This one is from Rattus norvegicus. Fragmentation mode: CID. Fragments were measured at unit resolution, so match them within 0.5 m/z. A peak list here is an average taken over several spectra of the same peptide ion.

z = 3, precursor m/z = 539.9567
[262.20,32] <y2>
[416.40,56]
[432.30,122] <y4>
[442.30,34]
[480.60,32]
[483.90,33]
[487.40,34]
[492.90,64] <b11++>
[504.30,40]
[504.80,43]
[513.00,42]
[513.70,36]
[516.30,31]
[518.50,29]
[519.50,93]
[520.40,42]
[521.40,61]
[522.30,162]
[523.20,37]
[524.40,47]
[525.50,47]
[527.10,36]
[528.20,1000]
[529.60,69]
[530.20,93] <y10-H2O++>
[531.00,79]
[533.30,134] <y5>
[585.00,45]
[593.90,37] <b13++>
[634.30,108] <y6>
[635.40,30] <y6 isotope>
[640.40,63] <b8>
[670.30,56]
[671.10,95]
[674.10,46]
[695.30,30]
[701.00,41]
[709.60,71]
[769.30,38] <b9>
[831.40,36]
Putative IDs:
1. AKGGGAVVENTTTGLSR (0.99)
PTMs: none | Molecular formula: C66H116N22O25 | Calculated mass: 1616.8482 Da | Cleavages seen: 6 of 16 | Source protein: N-acetyltaurine hydrolase (Pter, Q63530) | Location: 89-105 | Organism: Rattus norvegicus | Order not fixed by the main ion series: A1-V8, N10-T11, G14-L15, S16-R17